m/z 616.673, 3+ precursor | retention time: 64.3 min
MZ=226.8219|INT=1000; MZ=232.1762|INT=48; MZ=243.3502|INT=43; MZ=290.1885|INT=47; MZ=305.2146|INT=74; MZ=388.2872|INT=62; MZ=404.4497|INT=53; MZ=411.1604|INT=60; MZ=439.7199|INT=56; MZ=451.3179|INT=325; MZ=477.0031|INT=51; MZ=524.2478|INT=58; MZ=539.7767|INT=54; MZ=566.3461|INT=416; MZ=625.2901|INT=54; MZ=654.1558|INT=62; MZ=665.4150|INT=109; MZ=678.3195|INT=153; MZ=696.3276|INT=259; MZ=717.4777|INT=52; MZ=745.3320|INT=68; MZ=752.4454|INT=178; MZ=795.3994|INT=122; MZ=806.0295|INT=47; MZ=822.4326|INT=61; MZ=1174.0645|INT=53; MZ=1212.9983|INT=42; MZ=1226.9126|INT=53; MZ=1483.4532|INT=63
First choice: SHDALTAVTSLSVDK[TMTpro]
Conf.: 99%
Modifications: a TMTpro tag on K15 | Calculated monoisotopic mass: 1846.9961 Da | Matched intensity: 52% | Cleavages seen: 9 of 14 | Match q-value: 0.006
Peak assignments:
MZ=226.8219|INT=1000 [?]; MZ=232.1762|INT=48 [?]; MZ=243.3502|INT=43 [?]; MZ=290.1885|INT=47 [?]; MZ=305.2146|INT=74 [whole tag]; MZ=388.2872|INT=62 [?]; MZ=404.4497|INT=53 [?]; MZ=411.1604|INT=60 [b4+]; MZ=439.7199|INT=56 [b9-H2O++]; MZ=451.3179|INT=325 [y1+]; MZ=477.0031|INT=51 [?]; MZ=524.2478|INT=58 [b5+]; MZ=539.7767|INT=54 [b11-H2O++]; MZ=566.3461|INT=416 [y2+]; MZ=625.2901|INT=54 [b6+]; MZ=654.1558|INT=62 [?]; MZ=665.4150|INT=109 [y3+]; MZ=678.3195|INT=153 [b7-H2O+]; MZ=696.3276|INT=259 [b7+]; MZ=717.4777|INT=52 [?]; MZ=745.3320|INT=68 [?]; MZ=752.4454|INT=178 [y4+]; MZ=795.3994|INT=122 [b8+]; MZ=806.0295|INT=47 [?]; MZ=822.4326|INT=61 [?]; MZ=1174.0645|INT=53 [?]; MZ=1212.9983|INT=42 [?]; MZ=1226.9126|INT=53 [?]; MZ=1483.4532|INT=63 [?]

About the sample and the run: The proteins had been digested by trypsin. Instrument of acquisition: Orbitrap Fusion Lumos.